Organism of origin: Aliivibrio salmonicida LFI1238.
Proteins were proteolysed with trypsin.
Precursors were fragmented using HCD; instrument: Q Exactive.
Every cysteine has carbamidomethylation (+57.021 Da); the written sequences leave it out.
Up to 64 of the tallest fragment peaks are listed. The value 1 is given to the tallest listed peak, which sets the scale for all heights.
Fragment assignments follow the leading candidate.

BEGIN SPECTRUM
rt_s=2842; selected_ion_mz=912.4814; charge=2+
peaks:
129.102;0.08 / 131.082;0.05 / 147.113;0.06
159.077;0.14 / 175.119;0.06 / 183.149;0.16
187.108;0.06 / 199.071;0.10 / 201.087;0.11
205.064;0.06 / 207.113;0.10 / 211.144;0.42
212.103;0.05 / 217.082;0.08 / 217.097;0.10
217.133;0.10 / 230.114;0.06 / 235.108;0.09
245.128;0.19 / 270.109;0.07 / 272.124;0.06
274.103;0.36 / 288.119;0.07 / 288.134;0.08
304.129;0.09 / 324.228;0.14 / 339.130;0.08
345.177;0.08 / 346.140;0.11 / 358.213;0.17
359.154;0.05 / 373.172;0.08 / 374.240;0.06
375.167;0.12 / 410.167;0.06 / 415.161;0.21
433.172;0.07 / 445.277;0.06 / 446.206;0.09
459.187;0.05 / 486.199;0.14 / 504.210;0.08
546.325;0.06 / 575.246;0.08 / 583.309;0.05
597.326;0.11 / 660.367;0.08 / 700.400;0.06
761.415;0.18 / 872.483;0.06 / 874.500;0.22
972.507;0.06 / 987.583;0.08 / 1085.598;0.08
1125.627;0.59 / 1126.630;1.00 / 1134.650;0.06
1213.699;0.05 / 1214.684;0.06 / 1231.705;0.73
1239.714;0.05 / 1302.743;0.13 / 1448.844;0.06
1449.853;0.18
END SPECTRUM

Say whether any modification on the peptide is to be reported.
Nope.

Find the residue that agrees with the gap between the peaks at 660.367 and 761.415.
Gap 101.048: threonine (T), residue mass 101.048.

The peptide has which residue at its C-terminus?
K = lysine.

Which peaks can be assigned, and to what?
{"y1": 147.113, "y3": 374.240, "y4": 445.277, "y5": 546.325, "y6": 660.367, "y7": 761.415, "y8": 874.500, "y9": 987.583, "y10": 1134.650, "y11": 1231.705, "y12": 1302.743, "b2": 217.082, "y1-18": 129.102, "y11-18": 1213.699, "y11-17": 1214.684, "b2-18": 199.071, "b3-18": 346.140, "b4-18": 433.172, "b5-18": 504.210, "b6-18": 575.246, "internal SAA-18": 212.103, "internal SAA": 230.114, "internal PFI": 358.213}

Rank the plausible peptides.
ESFSAAPFILTNTANIK
Match confidence: very high, 99%
Other candidates: nothing close
Probable second peptide in the scan: SADVPLIPGVATPSEVIR (2+), giving b2 159.077, y1 175.119, b3 274.103, b4 373.172, b6 583.309, y6 700.400, y8 872.483, y11 1125.627, y14 1448.844